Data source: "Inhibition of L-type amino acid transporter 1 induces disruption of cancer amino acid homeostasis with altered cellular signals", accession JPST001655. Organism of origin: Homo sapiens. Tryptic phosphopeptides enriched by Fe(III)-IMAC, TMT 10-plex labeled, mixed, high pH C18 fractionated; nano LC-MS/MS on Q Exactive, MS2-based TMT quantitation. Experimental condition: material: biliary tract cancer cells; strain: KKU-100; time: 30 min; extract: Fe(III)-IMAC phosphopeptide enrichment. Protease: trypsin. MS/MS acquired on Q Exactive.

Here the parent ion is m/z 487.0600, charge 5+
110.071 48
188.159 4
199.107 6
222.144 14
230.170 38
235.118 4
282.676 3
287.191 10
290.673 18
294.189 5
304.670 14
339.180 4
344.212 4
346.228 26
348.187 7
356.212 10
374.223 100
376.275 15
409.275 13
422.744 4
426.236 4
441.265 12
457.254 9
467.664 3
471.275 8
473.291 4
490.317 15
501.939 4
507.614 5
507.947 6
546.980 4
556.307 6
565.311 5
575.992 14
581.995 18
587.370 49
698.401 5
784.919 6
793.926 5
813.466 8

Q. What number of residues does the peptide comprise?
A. It has 16 residues.

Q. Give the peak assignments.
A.
376.28,y1 +K(tmt)
490.32,y2 +N
587.37,y3 +P
294.19,y3++
813.47,y5 +PE
287.19,b1 +(tmt)-G
374.22,b2 +S
471.28,b3 +P
304.67,b4++ +H
348.19,b5++ +S
473.29,y2-NH3
698.40,y4-H2O
356.21,b2-H2O
339.18,b5-H2O++
346.23,a2
235.12,internal PH
110.07,immonium H
230.17,cleaved tag

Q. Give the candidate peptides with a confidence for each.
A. (tmt)-GSPHSEGGK(tmt)RS(ph)PEPNK(tmt) [highly likely] or (tmt)-GSPHS(ph)EGGK(tmt)RSPEPNK(tmt) [less likely]
Localization is not certain.

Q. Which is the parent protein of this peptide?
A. Nuclear receptor corepressor 2 (NCOR2, Q9Y618), residues 2193 to 2208.

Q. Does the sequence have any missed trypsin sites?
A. 2, on the C-terminal side of K9 and R10.

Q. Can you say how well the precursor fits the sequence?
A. Referenced to the computed m/z of 487.0598, the error is +0.4 ppm.

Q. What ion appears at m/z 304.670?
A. It is b4++ at m/z 304.670: the first 4 residues (GSPH), charge 2+.